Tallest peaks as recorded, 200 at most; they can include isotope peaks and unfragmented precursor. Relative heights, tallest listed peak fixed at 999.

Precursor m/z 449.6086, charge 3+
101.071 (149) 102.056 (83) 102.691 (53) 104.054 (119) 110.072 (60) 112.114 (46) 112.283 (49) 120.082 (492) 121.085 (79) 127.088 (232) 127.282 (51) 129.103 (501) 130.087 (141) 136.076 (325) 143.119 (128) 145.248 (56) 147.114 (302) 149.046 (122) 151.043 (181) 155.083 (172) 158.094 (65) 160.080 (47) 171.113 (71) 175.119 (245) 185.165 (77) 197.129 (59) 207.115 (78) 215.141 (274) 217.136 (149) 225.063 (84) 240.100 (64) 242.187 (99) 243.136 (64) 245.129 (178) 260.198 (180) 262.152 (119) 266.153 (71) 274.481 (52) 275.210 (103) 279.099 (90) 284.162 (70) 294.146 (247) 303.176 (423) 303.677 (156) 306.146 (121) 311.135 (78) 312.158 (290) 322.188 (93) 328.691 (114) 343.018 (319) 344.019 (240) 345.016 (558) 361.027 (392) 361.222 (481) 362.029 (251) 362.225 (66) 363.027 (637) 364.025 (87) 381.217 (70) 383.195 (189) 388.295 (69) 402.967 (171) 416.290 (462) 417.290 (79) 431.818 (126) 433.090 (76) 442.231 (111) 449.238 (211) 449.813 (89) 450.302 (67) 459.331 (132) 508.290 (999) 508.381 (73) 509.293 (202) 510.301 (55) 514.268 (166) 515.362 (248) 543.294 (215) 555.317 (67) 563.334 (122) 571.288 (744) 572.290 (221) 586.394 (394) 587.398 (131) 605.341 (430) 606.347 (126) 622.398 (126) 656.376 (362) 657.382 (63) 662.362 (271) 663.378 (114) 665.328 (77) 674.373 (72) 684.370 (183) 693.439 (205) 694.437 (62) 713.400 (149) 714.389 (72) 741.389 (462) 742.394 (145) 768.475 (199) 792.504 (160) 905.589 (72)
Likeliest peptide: LEQALVAYALKK (high, 90%)
PTMs: none | Elemental formula: C63H107N15O17 | Mass error: +5.2 ppm | Backbone bonds with an ion: 9 of 11 | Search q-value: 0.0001 | Species: Saccharomyces cerevisiae | Measured neutral mass: 1345.804 Da | Order not shown by the fragments: L1-E2, Q3-A4
Assignments:
147.114 → y1
275.210 → y2
388.295 → y3
459.331 → y4
622.398 → y5
693.439 → y6
792.504 → y7
905.589 → y8
243.136 → b2
442.231 → b4
555.317 → b5
129.103 → y1-H2O
130.087 → y1-NH3
215.141 → a2
101.071 → imm(Q)
102.056 → imm(E)
136.076 → imm(Y)
694.437 → y6 iso1
Probably co-isolated: ERLDGLGPFVSR, 3+, precursor 449.25. Ions: y1 175.119, y2 262.152, y3 361.222, y4 508.290, b4 514.268, b5 571.288, y5 605.341, y6 662.362, b6 684.370, b7 741.389

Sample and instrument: organism=Saccharomyces cerevisiae. The sample: material: mitochondria; genotype: wild type; method: Orbitrap Exploris 480, DDA positive mode. Enzymatic digestion was performed using trypsin. Fragmented using HCD.